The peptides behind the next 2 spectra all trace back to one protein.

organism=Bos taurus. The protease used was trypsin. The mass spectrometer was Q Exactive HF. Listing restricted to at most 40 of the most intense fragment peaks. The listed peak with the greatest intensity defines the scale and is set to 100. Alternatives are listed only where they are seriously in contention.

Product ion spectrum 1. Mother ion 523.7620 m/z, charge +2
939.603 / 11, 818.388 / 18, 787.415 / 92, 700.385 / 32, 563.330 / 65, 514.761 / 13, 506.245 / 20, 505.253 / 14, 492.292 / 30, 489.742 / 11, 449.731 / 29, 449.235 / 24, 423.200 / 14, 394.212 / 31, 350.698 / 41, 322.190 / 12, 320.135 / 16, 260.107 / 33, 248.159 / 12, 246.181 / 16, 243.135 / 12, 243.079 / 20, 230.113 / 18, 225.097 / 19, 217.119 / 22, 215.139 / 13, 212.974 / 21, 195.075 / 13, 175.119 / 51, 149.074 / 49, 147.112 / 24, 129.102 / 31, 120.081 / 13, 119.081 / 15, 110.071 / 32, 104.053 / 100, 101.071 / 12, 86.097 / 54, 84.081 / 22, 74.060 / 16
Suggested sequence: MQSHAAVFR
Reliability: 0.99
Lower-ranked matches: none found
Peak labels: 101.071: imm. Q, 104.053: imm. M, 110.071: imm. H, 120.081: imm. F, 175.119: y1, 225.097: internal-SH, 243.079: b2-NH3, 260.107: b2, 322.190: y2, 350.698: y6++, 394.212: y7++, 449.235: y8-H2O++, 449.731: y8-NH3++, 492.292: y4, 514.761: precursor-H2O++, 563.330: y5, 700.385: y6, 787.415: y7

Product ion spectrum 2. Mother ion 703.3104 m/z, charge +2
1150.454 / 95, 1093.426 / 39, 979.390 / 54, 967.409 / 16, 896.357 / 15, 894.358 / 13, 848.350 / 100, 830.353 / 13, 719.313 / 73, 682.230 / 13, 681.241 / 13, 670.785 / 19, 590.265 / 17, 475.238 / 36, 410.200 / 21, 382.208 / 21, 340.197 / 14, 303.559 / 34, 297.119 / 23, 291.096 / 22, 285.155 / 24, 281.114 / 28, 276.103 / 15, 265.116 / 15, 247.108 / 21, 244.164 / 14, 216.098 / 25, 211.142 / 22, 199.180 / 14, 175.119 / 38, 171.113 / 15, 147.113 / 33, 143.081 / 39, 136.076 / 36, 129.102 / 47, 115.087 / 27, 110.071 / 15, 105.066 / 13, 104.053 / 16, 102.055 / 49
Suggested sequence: AALGNMEEDNWR
Reliability: 0.99
Lower-ranked matches: none found
Peak labels: 102.055: imm. E, 104.053: imm. M, 115.087: a2, 143.081: b2, 171.113: internal-LG, 175.119: y1, 285.155: internal-LGN, 410.200: b5-NH3, 475.238: y3, 590.265: y4, 719.313: y5, 848.350: y6, 979.390: y7, 1093.426: y8, 1150.454: y9

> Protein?
Succinate dehydrogenase [ubiquinone] flavoprotein subunit, mitochondrial (SDHA, P31039).

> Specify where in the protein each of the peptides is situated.
AALGNMEEDNWR (110-121), MQSHAAVFR (520-528).

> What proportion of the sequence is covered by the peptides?
The covered part amounts to 21 of 665 residues (3%).